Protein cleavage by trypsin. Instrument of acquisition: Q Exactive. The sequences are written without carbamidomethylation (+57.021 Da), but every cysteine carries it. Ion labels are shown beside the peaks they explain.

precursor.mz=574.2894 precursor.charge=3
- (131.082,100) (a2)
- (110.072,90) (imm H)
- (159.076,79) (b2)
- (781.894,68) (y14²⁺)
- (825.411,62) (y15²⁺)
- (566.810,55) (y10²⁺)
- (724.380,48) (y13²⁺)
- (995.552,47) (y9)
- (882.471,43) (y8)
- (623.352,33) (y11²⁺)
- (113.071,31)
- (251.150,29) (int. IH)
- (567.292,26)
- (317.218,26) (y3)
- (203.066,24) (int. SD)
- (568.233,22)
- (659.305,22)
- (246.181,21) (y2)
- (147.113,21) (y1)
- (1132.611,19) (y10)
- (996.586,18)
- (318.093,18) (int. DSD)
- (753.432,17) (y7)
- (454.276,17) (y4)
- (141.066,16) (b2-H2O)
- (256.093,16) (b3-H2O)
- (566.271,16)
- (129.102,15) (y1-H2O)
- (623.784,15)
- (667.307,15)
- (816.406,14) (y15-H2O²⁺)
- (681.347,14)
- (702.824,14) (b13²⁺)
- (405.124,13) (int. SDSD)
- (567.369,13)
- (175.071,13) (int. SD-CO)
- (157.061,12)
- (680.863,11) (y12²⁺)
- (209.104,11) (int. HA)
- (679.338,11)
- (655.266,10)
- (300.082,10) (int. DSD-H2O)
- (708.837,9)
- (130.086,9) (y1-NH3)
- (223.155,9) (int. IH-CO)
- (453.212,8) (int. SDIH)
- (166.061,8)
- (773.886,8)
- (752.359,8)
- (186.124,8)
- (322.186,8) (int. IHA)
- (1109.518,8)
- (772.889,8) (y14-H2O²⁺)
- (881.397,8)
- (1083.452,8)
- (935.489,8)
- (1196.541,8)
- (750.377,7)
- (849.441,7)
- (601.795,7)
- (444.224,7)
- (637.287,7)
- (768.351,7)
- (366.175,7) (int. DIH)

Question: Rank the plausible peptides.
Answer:
1) ASDSDIHLEADIHAVK, almost certain

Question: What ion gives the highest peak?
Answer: The ion a2 accounts for m/z 131.082: the first 2 residues (AS), charge 1+, minus CO.

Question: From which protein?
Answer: Fe2+ transport family protein (C7S16_5185, A0AAW9CQG2, Burkholderia thailandensis), residues 59 to 74.